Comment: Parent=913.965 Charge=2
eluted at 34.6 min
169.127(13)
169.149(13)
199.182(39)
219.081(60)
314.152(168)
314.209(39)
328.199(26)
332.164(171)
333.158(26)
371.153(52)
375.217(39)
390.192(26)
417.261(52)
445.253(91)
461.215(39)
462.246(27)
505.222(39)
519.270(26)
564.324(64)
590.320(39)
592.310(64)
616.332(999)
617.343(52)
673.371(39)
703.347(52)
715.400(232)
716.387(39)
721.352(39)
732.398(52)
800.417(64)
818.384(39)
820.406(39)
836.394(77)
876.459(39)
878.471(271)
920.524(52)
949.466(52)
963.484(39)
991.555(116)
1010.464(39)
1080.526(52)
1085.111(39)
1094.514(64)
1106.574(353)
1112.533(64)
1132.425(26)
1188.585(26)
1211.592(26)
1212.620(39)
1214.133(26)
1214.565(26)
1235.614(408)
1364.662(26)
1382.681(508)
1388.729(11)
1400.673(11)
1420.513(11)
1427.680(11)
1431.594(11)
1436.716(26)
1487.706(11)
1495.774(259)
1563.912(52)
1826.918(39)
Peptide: MSILFEDIYVPGSEVK
Match confidence: 99%
Molecular formula: C84H131N17O26S
Theoretical neutral mass: 1825.9172 Da
Intensity explained: 78%
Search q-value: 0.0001
Observed mass: 1825.915 Da
Order not fixed by the main ion series: M1-S2, G12-S13, E14-K16
Assigned peaks:
375.217,y3 +EVK
519.270,y5 +GS
616.332,y6 +P
715.400,y7 +V
878.471,y8 +Y
991.555,y9 +I
1106.574,y10 +D
1235.614,y11 +E
1382.681,y12 +F
1495.774,y13 +L
219.081,b2 +MS
332.164,b3 +I
445.253,b4 +L
592.310,b5 +F
721.352,b6 +E
836.394,b7 +D
949.466,b8 +I
1112.533,b9 +Y
1211.592,b10 +V
1364.662,y12-H2O
314.152,b3-H2O
703.347,b6-H2O
818.384,b7-H2O
1094.514,b9-H2O
564.324,a5
1826.918,precursor
314.209,internal SIL

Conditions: Experimental condition: organism: Schwanniomyces etchellsii; strain: CECT 11406; material: yeast cells. The digest was prepared with trypsin. Mass spectrometer used: TripleTOF 6600+.